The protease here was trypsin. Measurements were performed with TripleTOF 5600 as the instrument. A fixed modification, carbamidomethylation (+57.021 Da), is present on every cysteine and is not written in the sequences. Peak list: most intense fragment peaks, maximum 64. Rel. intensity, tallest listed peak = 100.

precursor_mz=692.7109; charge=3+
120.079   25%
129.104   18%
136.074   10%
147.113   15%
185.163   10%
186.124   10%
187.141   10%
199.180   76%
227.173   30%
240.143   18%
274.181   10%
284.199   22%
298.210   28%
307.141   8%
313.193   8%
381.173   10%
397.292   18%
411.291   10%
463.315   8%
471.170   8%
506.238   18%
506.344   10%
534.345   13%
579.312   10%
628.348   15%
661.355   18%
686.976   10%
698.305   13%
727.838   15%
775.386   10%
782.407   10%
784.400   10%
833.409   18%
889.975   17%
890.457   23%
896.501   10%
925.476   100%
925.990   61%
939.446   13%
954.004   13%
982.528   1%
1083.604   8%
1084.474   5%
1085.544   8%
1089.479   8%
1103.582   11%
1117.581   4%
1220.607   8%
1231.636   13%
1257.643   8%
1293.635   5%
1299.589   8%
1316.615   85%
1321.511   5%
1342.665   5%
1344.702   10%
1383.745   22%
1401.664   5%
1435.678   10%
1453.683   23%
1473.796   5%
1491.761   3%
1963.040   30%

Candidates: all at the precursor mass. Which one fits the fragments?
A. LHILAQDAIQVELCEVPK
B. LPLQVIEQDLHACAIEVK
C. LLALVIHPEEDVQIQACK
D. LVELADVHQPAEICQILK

Selected: C, LLALVIHPEEDVQIQACK.

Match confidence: secure, 99%
Interpreted peaks:
  129.104 y1-18
  147.113 y1
  199.180 a2
  227.173 b2
  284.199 ALV internal
  298.210 b3
  307.141 y2
  411.291 b4
  471.170 PEED internal
  506.238 y4
  833.409 y14^2
  889.975 y15^2
  925.476 y16^2
  1299.589 y11-17
  1316.615 y11
  1435.678 y12-18
  1453.683 y12
  1963.040 y17